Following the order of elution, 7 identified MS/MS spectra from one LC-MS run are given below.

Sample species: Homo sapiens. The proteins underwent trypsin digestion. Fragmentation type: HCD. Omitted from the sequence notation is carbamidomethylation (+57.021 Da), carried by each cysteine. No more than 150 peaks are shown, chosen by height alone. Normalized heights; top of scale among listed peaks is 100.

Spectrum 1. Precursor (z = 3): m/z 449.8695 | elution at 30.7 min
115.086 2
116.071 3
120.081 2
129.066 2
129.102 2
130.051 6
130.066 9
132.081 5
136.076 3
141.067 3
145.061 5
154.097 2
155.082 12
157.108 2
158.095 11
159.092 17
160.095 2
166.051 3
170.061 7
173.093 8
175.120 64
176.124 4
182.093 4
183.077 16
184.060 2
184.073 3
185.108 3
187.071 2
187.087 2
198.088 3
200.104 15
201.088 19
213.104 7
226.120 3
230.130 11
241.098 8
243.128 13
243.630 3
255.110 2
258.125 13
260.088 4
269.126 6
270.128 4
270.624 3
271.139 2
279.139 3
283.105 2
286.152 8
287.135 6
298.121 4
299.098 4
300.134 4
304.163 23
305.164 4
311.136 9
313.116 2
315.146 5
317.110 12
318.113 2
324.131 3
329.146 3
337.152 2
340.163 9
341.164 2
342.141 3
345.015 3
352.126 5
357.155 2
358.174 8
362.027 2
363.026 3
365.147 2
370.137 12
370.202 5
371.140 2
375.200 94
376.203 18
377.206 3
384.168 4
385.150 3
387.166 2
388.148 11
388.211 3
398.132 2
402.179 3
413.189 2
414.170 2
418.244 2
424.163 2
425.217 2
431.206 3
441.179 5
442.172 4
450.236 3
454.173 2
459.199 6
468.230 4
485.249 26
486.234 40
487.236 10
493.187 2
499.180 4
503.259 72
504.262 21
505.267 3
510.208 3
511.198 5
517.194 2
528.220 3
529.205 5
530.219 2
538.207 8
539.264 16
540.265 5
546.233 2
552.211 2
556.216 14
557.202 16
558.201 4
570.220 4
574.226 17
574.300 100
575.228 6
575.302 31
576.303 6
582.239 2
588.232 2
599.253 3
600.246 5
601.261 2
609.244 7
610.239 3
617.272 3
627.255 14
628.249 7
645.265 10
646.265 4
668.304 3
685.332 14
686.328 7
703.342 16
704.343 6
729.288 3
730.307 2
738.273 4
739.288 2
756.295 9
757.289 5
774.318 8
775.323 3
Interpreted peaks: [(175.120, "y_1 +R"), (304.163, "y_2 +E"), (375.200, "y_3 +A"), (503.259, "y_4 +Q"), (574.300, "y_5 +A"), (703.342, "y_6 +E"), (258.125, "b_2 +WA"), (315.146, "b_3 +G"), (402.179, "b_4 +S"), (459.199, "b_5 +G"), (574.226, "b_6 +D"), (645.265, "b_7 +A"), (157.108, "y_1-H2O"), (158.095, "y_1-NH3"), (286.152, "y_2-H2O"), (287.135, "y_2-NH3"), (358.174, "y_3-NH3"), (485.249, "y_4-H2O"), (486.234, "y_4-NH3"), (243.128, "y_4-H2O++"), (279.139, "y_5-NH3++"), (685.332, "y_6-H2O"), (384.168, "b_4-H2O"), (556.216, "b_6-H2O"), (627.255, "b_7-H2O"), (756.295, "b_8-H2O"), (230.130, "a_2"), (431.206, "a_5"), (546.233, "a_6"), (617.272, "a_7"), (129.066, "int AG"), (145.061, "int GS"), (173.093, "int AE-CO"), (183.077, "int AE-H2O"), (187.071, "int DA"), (200.104, "int AQ"), (201.088, "int AE"), (260.088, "int SGD"), (311.136, "int EAQ-H2O"), (317.110, "int GSGD"), (329.146, "int EAQ"), (159.092, "W immonium"), (160.095, "W immonium M+1"), (176.124, "y_1 M+1"), (243.630, "y_4-H2O++ M+1"), (305.164, "y_2 M+1"), (318.113, "int GSGD M+1"), (376.203, "y_3 M+1"), (377.206, "y_3 M+2"), (487.236, "y_4-NH3 M+1"), (504.262, "y_4 M+1"), (505.267, "y_4 M+2"), (575.228, "b_6 M+1"), (575.302, "y_5 M+1"), (576.303, "y_5 M+2"), (646.265, "b_7 M+1"), (704.343, "y_6 M+1")]
Call: WAGSGDAEAQAER - confident
Modified residues: none
Molecular formula: C55H82N18O22
Stretches of unproven order: W1-A2

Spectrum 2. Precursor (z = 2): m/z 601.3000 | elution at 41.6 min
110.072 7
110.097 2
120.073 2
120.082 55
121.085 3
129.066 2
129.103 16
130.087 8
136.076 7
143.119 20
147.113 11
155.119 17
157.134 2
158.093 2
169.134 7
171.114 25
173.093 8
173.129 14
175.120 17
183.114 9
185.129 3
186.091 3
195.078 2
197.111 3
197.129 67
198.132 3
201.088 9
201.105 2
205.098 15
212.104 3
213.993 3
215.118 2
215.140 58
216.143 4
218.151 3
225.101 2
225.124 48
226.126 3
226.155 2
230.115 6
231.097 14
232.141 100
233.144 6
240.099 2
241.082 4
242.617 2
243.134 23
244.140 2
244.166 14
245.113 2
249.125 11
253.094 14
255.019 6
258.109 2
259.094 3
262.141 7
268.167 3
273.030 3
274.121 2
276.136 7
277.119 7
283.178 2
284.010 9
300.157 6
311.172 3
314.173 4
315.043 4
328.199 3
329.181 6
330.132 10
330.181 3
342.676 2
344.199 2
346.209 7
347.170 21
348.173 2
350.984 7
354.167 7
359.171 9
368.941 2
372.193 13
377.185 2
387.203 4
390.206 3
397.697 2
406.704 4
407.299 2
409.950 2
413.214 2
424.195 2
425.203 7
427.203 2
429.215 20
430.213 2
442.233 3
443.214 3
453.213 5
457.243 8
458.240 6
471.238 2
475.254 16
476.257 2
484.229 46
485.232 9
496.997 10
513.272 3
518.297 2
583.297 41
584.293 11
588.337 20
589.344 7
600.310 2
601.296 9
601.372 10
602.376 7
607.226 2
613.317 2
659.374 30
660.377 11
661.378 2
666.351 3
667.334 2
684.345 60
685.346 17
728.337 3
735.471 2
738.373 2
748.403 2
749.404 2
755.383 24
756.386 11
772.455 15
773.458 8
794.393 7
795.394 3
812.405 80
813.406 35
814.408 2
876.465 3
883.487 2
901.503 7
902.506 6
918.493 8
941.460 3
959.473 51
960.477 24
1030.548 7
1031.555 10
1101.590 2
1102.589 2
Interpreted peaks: [(175.120, "y_1 +R"), (232.141, "y_2 +G"), (347.170, "y_3 +D"), (484.229, "y_4 +H"), (583.297, "y_5 +V"), (684.345, "y_6 +T"), (342.676, "y_6++"), (755.383, "y_7 +A"), (812.405, "y_8 +G"), (406.704, "y_8++"), (959.473, "y_9 +F"), (243.134, "b_2 +[Acetyl]-SL"), (390.206, "b_3 +F"), (158.093, "y_1-NH3"), (215.118, "y_2-NH3"), (794.393, "y_8-H2O"), (397.697, "y_8-H2O++"), (941.460, "y_9-H2O"), (471.238, "y_9-H2O++"), (225.124, "b_2-H2O"), (372.193, "b_3-H2O"), (429.215, "b_4-H2O"), (215.140, "a_2"), (129.066, "int GA"), (173.093, "int AT"), (205.098, "int FG"), (212.104, "int GAT-H2O"), (225.101, "int HD-CO"), (230.115, "int GAT"), (253.094, "int HD"), (276.136, "int FGA"), (329.181, "int GATV"), (377.185, "int FGAT"), (453.213, "int TVHD"), (110.072, "H immonium"), (120.082, "F immonium"), (121.085, "F immonium M+1"), (216.143, "a_2 M+1"), (226.126, "b_2-H2O M+1"), (233.144, "y_2 M+1"), (244.140, "b_2 M+1"), (348.173, "y_3 M+1"), (485.232, "y_4 M+1"), (685.346, "y_6 M+1"), (756.386, "y_7 M+1"), (795.394, "y_8-H2O M+1"), (813.406, "y_8 M+1"), (814.408, "y_8 M+2"), (960.477, "y_9 M+1")]
Call: [Acetyl]-SLFGATVHDGR - probable
Modified residues: acetylation on the N-terminus
Molecular formula: C52H80N16O17
Stretches of unproven order: S1-L2

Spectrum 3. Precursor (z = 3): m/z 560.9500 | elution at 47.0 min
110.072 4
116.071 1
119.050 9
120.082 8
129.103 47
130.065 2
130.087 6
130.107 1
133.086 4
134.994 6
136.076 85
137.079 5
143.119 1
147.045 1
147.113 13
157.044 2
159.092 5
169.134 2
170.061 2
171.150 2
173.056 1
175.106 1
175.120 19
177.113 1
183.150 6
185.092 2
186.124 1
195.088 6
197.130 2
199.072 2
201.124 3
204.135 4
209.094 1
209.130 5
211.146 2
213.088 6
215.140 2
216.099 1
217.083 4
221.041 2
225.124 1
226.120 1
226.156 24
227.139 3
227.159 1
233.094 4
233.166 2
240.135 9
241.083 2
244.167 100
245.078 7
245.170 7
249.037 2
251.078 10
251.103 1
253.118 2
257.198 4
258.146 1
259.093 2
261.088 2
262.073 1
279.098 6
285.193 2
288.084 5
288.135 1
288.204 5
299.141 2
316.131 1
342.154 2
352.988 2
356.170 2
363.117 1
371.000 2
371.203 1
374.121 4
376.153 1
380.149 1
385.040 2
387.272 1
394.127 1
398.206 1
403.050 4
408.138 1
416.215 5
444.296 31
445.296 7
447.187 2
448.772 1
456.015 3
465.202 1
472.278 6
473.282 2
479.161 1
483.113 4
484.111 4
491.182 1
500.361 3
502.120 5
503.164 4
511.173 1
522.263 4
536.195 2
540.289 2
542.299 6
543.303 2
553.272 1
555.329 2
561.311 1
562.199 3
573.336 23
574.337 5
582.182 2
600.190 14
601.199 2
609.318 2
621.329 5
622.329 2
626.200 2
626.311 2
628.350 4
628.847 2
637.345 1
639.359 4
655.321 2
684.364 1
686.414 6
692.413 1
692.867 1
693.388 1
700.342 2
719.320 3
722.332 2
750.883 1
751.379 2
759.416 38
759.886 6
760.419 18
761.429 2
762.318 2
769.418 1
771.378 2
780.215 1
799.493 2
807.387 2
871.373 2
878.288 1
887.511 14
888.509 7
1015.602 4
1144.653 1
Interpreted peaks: [(175.120, "y_1 +R"), (288.204, "y_2 +L"), (387.272, "y_3 +V"), (444.296, "y_4 +G"), (573.336, "y_5 +E"), (759.416, "y_6 +W"), (887.511, "y_7 +K"), (1015.602, "y_8 +K"), (1144.653, "y_9 +E"), (637.345, "y_10++ +E"), (279.098, "b_2 +YN[Deamidated]"), (408.138, "b_3 +E"), (555.329, "y_5-H2O"), (371.203, "y_6-H2O++"), (628.350, "y_10-H2O++"), (692.867, "y_11-H2O++"), (750.883, "y_12-NH3++"), (261.088, "b_2-H2O"), (262.073, "b_2-NH3"), (251.103, "a_2"), (380.149, "a_3"), (374.121, "int N[Deamidated]EE"), (503.164, "int N[Deamidated]EEE"), (136.076, "Y immonium"), (159.092, "W immonium"), (137.079, "Y immonium M+1"), (445.296, "y_4 M+1"), (574.337, "y_5 M+1"), (628.847, "y_10-H2O++ M+1"), (751.379, "y_12-NH3++ M+1"), (760.419, "y_6 M+1"), (761.429, "y_6 M+2"), (888.509, "y_7 M+1")]
Call: YN[Deamidated]EEEKKWEGVLR - probable
Modified residues: deamidation on N2
Molecular formula: C75H113N19O25
Stretches of unproven order: Y1-N2

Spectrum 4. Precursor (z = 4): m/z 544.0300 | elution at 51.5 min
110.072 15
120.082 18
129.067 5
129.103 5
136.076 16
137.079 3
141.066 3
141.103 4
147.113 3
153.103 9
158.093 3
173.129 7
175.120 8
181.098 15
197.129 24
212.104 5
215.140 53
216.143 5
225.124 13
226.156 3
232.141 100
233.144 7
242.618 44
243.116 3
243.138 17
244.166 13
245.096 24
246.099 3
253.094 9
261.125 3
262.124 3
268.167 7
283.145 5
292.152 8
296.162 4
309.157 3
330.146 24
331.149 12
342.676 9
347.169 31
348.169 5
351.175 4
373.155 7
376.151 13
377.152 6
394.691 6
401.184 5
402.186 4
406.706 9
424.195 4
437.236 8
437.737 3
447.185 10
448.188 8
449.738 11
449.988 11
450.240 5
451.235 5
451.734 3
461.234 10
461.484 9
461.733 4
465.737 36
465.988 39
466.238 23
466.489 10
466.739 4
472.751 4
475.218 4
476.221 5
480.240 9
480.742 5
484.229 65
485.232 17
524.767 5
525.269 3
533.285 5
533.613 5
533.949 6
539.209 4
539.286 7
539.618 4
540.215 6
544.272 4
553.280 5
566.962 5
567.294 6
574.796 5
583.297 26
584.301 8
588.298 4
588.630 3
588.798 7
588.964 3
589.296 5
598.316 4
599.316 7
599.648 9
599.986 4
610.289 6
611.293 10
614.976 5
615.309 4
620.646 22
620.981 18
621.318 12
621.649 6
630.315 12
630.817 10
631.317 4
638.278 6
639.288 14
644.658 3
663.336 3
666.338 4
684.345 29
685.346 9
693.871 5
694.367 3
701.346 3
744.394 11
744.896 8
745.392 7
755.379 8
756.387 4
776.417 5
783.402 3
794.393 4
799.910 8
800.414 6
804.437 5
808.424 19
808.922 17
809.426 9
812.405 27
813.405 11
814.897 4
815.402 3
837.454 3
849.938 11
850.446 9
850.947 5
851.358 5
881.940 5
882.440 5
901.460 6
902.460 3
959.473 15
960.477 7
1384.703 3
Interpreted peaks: [(175.120, "y_1 +R"), (232.141, "y_2 +G"), (347.169, "y_3 +D"), (484.229, "y_4 +H"), (242.618, "y_4++"), (583.297, "y_5 +V"), (292.152, "y_5++"), (684.345, "y_6 +T"), (342.676, "y_6++"), (755.379, "y_7 +A"), (812.405, "y_8 +G"), (406.706, "y_8++"), (959.473, "y_9 +F"), (480.240, "y_9++"), (693.871, "y_13++"), (744.394, "y_14++ +T"), (808.424, "y_15++ +Q"), (539.286, "y_15+++"), (881.940, "y_16++ +M[Oxidation]"), (588.298, "y_16+++"), (620.646, "y_17+++ +P"), (465.737, "y_17++++"), (243.138, "b_2 +EL"), (158.093, "y_1-NH3"), (330.146, "y_3-NH3"), (283.145, "y_5-H2O++"), (666.338, "y_6-H2O"), (794.393, "y_8-H2O"), (799.910, "y_15-NH3++"), (849.938, "y_16-CH4SO++"), (225.124, "b_2-H2O"), (296.162, "b_3-H2O"), (701.346, "b_13-NH3++"), (215.140, "a_2"), (129.067, "int GA"), (245.096, "int PM[Oxidation]"), (253.094, "int HD"), (373.155, "int PM[Oxidation]Q"), (377.152, "int M[Oxidation]QT"), (448.188, "int M[Oxidation]QTA"), (110.072, "H immonium"), (120.082, "F immonium"), (216.143, "a_2 M+1"), (233.144, "y_2 M+1"), (246.099, "int PM[Oxidation] M+1"), (348.169, "y_3 M+1"), (465.988, "y_17++++ M+1"), (466.238, "y_17++++ M+2"), (466.489, "y_17++++ M+3"), (480.742, "y_9++ M+1"), (485.232, "y_4 M+1"), (539.618, "y_15+++ M+1"), (584.301, "y_5 M+1"), (588.630, "y_16+++ M+1"), (588.964, "y_16+++ M+2"), (589.296, "y_16+++ M+3"), (620.981, "y_17+++ M+1"), (621.318, "y_17+++ M+2"), (621.649, "y_17+++ M+3"), (685.346, "y_6 M+1"), (694.367, "y_13++ M+1"), (744.896, "y_14++ M+1"), (745.392, "y_14++ M+2"), (756.387, "y_7 M+1"), (800.414, "y_15-NH3++ M+1"), (808.922, "y_15++ M+1"), (809.426, "y_15++ M+2"), (813.405, "y_8 M+1"), (850.446, "y_16-CH4SO++ M+1"), (850.947, "y_16-CH4SO++ M+2"), (882.440, "y_16++ M+1"), (960.477, "y_9 M+1")]
Call: ELAPM[Oxidation]QTARSLFGATVHDGR - confident
Modified residues: oxidation on M5
Molecular formula: C92H149N29O30S
Stretches of unproven order: E1-L2, A8-L11

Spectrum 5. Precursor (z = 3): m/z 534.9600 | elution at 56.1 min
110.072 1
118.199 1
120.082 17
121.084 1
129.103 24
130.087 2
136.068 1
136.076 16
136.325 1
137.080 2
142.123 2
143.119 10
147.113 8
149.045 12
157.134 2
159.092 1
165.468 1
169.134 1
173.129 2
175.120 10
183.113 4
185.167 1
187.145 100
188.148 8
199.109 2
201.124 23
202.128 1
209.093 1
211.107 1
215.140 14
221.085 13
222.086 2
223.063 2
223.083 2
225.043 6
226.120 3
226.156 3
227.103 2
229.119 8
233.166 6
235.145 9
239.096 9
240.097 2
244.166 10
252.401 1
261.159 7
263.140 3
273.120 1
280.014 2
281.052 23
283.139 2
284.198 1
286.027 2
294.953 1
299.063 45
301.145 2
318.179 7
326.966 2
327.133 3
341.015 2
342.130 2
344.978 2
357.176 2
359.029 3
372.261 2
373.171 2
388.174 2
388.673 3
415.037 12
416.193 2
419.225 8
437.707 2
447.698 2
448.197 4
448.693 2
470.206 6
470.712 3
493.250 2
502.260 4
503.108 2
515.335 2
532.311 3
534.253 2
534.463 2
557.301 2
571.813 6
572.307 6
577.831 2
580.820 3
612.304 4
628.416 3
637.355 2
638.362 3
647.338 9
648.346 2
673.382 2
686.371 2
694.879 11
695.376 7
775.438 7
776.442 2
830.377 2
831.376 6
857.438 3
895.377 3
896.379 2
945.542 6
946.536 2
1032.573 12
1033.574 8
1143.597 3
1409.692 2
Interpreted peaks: [(147.113, "y_1 +K"), (261.159, "y_2 +N"), (318.179, "y_3 +G"), (419.225, "y_4 +T"), (532.311, "y_5 +I"), (647.338, "y_6 +D"), (775.438, "y_7 +K"), (945.542, "y_9 +GL"), (1032.573, "y_10 +S"), (580.820, "y_11++ +Q"), (694.879, "y_13++ +DL"), (215.140, "b_2 +TL"), (129.103, "y_1-H2O"), (130.087, "y_1-NH3"), (1143.597, "y_11-NH3"), (571.813, "y_11-H2O++"), (572.307, "y_11-NH3++"), (187.145, "a_2"), (273.120, "int QSG"), (357.176, "int DLQ"), (188.148, "a_2 M+1"), (648.346, "y_6 M+1"), (695.376, "y_13++ M+1"), (776.442, "y_7 M+1"), (1033.574, "y_10 M+1")]
Call: TLDLQSGLKDITGNK - probable
Modified residues: none
Molecular formula: C68H119N19O25
Stretches of unproven order: T1-L2, D3-L4, G7-L8

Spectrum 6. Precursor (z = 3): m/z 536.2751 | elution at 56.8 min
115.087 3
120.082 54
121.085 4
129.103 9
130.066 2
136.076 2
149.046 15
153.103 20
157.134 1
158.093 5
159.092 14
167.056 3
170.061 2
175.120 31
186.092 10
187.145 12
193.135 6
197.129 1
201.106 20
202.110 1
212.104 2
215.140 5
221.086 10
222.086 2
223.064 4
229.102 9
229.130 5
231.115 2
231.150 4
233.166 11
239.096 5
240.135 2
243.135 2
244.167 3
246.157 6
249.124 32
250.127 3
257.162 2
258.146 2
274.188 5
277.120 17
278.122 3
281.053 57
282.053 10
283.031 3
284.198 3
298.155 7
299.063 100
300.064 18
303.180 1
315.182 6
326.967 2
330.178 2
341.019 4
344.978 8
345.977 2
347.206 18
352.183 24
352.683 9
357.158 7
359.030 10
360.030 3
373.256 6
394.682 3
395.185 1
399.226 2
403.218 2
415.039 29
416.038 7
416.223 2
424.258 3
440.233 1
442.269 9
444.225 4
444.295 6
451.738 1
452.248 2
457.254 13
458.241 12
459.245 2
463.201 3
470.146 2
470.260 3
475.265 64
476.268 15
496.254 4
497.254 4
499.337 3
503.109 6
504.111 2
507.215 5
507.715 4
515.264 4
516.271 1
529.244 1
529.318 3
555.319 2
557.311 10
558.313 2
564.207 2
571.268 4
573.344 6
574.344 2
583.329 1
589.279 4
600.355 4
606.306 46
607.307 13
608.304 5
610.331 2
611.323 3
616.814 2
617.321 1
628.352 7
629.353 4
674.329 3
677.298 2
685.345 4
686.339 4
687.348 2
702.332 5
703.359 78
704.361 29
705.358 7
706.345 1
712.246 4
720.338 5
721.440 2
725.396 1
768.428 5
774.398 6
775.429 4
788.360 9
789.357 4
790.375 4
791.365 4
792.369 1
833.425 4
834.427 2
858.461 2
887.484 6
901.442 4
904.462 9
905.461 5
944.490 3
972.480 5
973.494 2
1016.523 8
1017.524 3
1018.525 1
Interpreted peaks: [(175.120, "y_1 +R"), (246.157, "y_2 +A"), (347.206, "y_3 +T"), (475.265, "y_4 +Q"), (606.306, "y_5 +M"), (703.359, "y_6 +P"), (352.183, "y_6++"), (774.398, "y_7 +A"), (887.484, "y_8 +L"), (1016.523, "y_9 +E"), (277.120, "b_2 +FE"), (463.201, "b_3 +W"), (720.338, "b_5 +KE"), (833.425, "b_6 +L"), (904.462, "b_7 +A"), (158.093, "y_1-NH3"), (229.130, "y_2-NH3"), (330.178, "y_3-NH3"), (457.254, "y_4-H2O"), (458.241, "y_4-NH3"), (589.279, "y_5-NH3"), (685.345, "y_6-H2O"), (686.339, "y_6-NH3"), (702.332, "b_5-H2O"), (444.225, "b_7-NH3++"), (249.124, "a_2"), (201.106, "int PM-CO"), (215.140, "int EL-CO"), (229.102, "int PM"), (240.135, "int KE-H2O"), (243.135, "int EL"), (258.146, "int KE"), (315.182, "int WK"), (442.269, "int KELA"), (529.244, "int PMQTA"), (557.311, "int WKEL"), (120.082, "F immonium"), (159.092, "W immonium"), (121.085, "F immonium M+1"), (202.110, "int PM-CO M+1"), (250.127, "a_2 M+1"), (278.122, "b_2 M+1"), (352.683, "y_6++ M+1"), (459.245, "y_4-NH3 M+1"), (476.268, "y_4 M+1"), (558.313, "int WKEL M+1"), (607.307, "y_5 M+1"), (687.348, "y_6-NH3 M+1"), (704.361, "y_6 M+1"), (705.358, "y_6 M+2"), (834.427, "b_6 M+1"), (905.461, "b_7 M+1"), (1017.524, "y_9 M+1"), (1018.525, "y_9 M+2")]
Call: FEWKELAPMQTAR - confident
Modified residues: none
Molecular formula: C73H111N19O20S
Stretches of unproven order: F1-E2

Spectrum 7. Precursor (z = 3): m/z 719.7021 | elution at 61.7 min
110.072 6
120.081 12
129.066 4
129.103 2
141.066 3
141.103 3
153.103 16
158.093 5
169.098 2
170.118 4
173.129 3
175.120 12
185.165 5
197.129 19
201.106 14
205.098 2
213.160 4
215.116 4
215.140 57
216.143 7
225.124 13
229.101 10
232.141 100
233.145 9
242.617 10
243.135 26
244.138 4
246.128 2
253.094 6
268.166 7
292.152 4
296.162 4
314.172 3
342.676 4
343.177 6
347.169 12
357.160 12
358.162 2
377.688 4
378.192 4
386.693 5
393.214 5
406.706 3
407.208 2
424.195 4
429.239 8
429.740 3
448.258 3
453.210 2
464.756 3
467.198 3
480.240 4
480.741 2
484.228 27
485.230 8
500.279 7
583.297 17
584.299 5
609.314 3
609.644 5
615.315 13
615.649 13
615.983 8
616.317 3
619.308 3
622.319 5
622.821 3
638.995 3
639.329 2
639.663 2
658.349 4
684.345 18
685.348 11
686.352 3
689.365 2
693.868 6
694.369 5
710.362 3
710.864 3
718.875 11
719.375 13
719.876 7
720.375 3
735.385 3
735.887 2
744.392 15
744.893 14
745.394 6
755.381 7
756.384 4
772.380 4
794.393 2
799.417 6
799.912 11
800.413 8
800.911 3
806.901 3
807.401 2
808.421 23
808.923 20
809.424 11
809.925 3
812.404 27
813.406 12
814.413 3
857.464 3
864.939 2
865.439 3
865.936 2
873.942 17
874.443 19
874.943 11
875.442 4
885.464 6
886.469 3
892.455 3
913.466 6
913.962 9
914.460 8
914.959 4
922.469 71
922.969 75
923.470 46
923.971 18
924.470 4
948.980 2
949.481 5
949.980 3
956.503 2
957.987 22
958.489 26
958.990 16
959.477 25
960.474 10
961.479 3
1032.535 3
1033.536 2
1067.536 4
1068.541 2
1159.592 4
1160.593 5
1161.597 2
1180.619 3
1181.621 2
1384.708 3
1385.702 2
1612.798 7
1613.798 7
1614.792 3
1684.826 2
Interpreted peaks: [(175.120, "y_1 +R"), (232.141, "y_2 +G"), (347.169, "y_3 +D"), (484.228, "y_4 +H"), (242.617, "y_4++"), (583.297, "y_5 +V"), (292.152, "y_5++"), (684.345, "y_6 +T"), (342.676, "y_6++"), (755.381, "y_7 +A"), (378.192, "y_7++"), (812.404, "y_8 +G"), (406.706, "y_8++"), (959.477, "y_9 +F"), (480.240, "y_9++"), (1159.592, "y_11 +SL"), (658.349, "y_12++ +R"), (693.868, "y_13++ +A"), (744.392, "y_14++ +T"), (808.421, "y_15++ +Q"), (873.942, "y_16++ +M"), (922.469, "y_17++ +P"), (615.315, "y_17+++"), (957.987, "y_18++ +A"), (638.995, "y_18+++"), (243.135, "b_2 +EL"), (314.172, "b_3 +A"), (158.093, "y_1-NH3"), (215.116, "y_2-NH3"), (467.198, "y_4-NH3"), (794.393, "y_8-H2O"), (735.385, "y_14-H2O++"), (799.417, "y_15-H2O++"), (799.912, "y_15-NH3++"), (864.939, "y_16-H2O++"), (913.466, "y_17-H2O++"), (913.962, "y_17-NH3++"), (948.980, "y_18-H2O++"), (949.481, "y_18-NH3++"), (225.124, "b_2-H2O"), (296.162, "b_3-H2O"), (393.214, "b_4-H2O"), (1067.536, "b_10-H2O"), (1180.619, "b_11-H2O"), (1384.708, "b_13-H2O"), (215.140, "a_2"), (129.066, "int GA"), (141.103, "int AP-CO"), (169.098, "int AP"), (201.106, "int PM-CO"), (205.098, "int FG"), (229.101, "int PM"), (253.094, "int HD"), (357.160, "int PMQ"), (453.210, "int TVHD"), (685.348, "int PMQTAR"), (110.072, "H immonium"), (120.081, "F immonium"), (216.143, "a_2 M+1"), (233.145, "y_2 M+1"), (244.138, "b_2 M+1"), (358.162, "int PMQ M+1"), (407.208, "y_8++ M+1"), (480.741, "y_9++ M+1"), (485.230, "y_4 M+1"), (584.299, "y_5 M+1"), (615.649, "y_17+++ M+1"), (615.983, "y_17+++ M+2"), (616.317, "y_17+++ M+3"), (639.329, "y_18+++ M+1"), (639.663, "y_18+++ M+2"), (686.352, "int PMQTAR M+1"), (694.369, "y_13++ M+1"), (735.887, "y_14-H2O++ M+1"), (744.893, "y_14++ M+1"), (745.394, "y_14++ M+2"), (756.384, "y_7 M+1"), (800.413, "y_15-NH3++ M+1"), (800.911, "y_15-NH3++ M+2"), (808.923, "y_15++ M+1"), (809.424, "y_15++ M+2"), (809.925, "y_15++ M+3"), (813.406, "y_8 M+1"), (814.413, "y_8 M+2"), (865.439, "y_16-H2O++ M+1"), (865.936, "y_16-H2O++ M+2"), (874.443, "y_16++ M+1"), (874.943, "y_16++ M+2"), (875.442, "y_16++ M+3"), (914.460, "y_17-NH3++ M+1"), (914.959, "y_17-NH3++ M+2"), (922.969, "y_17++ M+1"), (923.470, "y_17++ M+2"), (923.971, "y_17++ M+3"), (949.980, "y_18-NH3++ M+1"), (958.489, "y_18++ M+1"), (958.990, "y_18++ M+2"), (960.474, "y_9 M+1"), (961.479, "y_9 M+2"), (1068.541, "b_10-H2O M+1"), (1160.593, "y_11 M+1"), (1161.597, "y_11 M+2"), (1181.621, "b_11-H2O M+1"), (1385.702, "b_13-H2O M+1")]
Call: ELAPMQTARSLFGATVHDGR - confident
Modified residues: none
Molecular formula: C92H149N29O29S
Stretches of unproven order: E1-L2, S10-L11